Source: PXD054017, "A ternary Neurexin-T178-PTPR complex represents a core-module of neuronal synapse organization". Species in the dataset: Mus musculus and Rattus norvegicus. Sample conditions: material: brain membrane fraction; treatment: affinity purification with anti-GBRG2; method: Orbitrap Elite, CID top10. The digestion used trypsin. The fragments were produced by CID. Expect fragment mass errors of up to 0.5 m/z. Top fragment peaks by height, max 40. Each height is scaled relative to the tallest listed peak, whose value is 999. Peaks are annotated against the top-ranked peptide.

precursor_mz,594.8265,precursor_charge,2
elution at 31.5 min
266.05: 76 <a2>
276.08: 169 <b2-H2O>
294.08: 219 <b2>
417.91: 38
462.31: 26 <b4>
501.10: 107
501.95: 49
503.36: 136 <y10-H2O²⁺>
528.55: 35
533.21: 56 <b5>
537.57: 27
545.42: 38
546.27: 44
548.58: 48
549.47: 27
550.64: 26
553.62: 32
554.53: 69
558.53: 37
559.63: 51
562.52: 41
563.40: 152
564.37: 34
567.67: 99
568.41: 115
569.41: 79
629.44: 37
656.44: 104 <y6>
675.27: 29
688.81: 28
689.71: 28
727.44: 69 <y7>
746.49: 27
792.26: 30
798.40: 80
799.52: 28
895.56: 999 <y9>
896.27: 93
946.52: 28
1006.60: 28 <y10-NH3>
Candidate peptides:
* [Formyl]-HQPAASPVVVR: fairly confident
Elemental formula: C52H85N17O15 | Monoisotopic mass: 1187.6411 Da | Mass error: -2.2 ppm | Backbone bonds with an ion: 3 of 10 | Observed mass: 1187.638 Da